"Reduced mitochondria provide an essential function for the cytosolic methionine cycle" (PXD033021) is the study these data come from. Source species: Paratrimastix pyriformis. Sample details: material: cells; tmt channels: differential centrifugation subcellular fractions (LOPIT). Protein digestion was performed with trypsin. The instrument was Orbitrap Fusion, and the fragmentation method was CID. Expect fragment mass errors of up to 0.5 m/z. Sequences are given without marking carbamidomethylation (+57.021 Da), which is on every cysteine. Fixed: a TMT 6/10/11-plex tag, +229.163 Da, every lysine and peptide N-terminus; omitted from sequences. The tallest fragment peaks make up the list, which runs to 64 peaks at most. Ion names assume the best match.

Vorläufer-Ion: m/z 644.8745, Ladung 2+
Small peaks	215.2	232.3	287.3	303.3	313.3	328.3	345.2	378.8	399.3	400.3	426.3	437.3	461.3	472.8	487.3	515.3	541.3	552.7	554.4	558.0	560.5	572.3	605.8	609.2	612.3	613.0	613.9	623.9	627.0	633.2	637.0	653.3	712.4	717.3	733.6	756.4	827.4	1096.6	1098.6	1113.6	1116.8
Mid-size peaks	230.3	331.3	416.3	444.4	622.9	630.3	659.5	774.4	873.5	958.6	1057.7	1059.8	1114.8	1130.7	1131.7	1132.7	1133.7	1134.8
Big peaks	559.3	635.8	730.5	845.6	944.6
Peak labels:
- 730.5: y8
- 559.3: b3
- 635.8: prec-H2O^2
- 845.6: y9
- 944.6: b8
- 958.6: y10
- 774.4: b6
- 873.5: b7
- 331.3: b1
- 630.3: b4
- 1114.8: b10
- 444.4: b2
- 659.5: y7
- 1057.7: b9
- 717.3: b5
- 572.3: y6
- 560.5: b3 isotope
- 303.3: a1
- 515.3: y5
- 328.3: y3-NH3
- 1096.6: b10-H2O
- 712.4: y8-H2O
- 345.2: y3
Candidate: TIDASGVAIGR
Estimated probability: 99%
Other candidates: n/a
Modifications: only the fixed ones
Calculated monoisotopic mass: 1287.7350 Da
Bond coverage: 10 of 10
Protein: Glycine--tRNA ligase 1 (PAPYR_6672, A0ABQ8UJW9)
Neutral mass: 1287.734 Da
Residues the ladder does not order: none